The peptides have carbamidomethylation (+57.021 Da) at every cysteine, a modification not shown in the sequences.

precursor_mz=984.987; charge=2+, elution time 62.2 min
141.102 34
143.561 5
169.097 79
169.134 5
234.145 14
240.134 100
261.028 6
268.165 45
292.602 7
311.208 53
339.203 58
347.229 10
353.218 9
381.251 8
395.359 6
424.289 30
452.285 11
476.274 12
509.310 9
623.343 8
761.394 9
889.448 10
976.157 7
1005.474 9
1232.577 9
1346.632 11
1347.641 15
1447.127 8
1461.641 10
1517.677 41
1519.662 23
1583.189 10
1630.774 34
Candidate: APAVLGNNEVDEHFELSK (confident, 99%)
PTMs: none; Formula: C86H133N23O30; Bond coverage: 12 of 17; Protein match: Alkyl hydroperoxide reductase C (ahpC, P21762); Location: 12-29; Taxon: Helicobacter pylori; Measured neutral mass: 1967.959 Da
Ion assignments:
- b3, 240.134
- b2, 169.097
- b4, 339.203
- a4, 311.208
- internal-PAV, 268.165
- y13, 1517.677
- y14, 1630.774
- a2, 141.102
- a5, 424.289
- b13 M+1, 1347.641
- y2, 234.145
- y4, 476.274
- b5, 452.285
- b13, 1346.632
- y7, 889.448
- y3, 347.229
- b6, 509.310
- y10, 1232.577
- internal-PAVL, 381.251
- b7, 623.343

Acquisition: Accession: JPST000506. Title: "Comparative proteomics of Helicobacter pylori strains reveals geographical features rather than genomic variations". For digestion, trypsin was used.